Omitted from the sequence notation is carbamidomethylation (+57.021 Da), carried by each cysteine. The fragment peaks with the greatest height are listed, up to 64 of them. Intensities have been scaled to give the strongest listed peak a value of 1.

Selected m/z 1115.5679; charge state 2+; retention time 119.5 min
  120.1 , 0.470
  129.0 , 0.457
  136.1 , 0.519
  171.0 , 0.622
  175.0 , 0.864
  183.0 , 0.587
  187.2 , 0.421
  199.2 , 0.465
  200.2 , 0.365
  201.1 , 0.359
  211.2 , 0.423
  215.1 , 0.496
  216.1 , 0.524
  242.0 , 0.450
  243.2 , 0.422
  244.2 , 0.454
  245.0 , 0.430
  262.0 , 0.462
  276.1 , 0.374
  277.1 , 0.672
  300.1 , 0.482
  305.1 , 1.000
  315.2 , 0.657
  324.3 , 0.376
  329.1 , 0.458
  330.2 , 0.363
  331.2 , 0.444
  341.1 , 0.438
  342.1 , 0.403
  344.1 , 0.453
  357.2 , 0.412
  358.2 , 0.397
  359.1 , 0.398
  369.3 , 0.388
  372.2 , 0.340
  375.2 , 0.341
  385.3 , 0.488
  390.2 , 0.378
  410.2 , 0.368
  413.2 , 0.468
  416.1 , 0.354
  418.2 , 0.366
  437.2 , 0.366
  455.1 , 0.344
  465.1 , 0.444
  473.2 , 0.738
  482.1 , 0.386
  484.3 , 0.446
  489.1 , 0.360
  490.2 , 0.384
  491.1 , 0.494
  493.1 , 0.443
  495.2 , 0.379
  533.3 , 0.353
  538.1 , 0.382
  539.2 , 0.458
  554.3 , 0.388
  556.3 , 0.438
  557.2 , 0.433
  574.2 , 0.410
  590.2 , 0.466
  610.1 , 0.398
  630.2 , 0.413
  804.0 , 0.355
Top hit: [Delta:H(2)C(2)]-DYLDGVDVAEGELVVLENVR, 40% or something unlisted, 60%
Measured neutral mass: 2229.121 Da
Peaks accounted for: imm Y at 136.1, y(1) at 175.0, a(2) at 277.1, b(2) at 305.1, a(3) at 390.2, b(3) at 418.2, b(4) at 533.3, b(5) at 590.2, y(5) at 630.2

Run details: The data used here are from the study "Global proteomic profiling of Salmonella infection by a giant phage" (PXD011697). The analysed material came from Salmonella phage SPN3US. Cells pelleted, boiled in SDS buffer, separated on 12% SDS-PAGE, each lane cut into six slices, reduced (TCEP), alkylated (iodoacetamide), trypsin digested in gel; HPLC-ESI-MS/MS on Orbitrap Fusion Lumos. Sample details: material: cells; medium: M9CA medium with glucose. Enzyme: trypsin. Acquisition was done on Orbitrap Fusion Lumos. Fragment masses are of low resolution, good to about 0.5 m/z.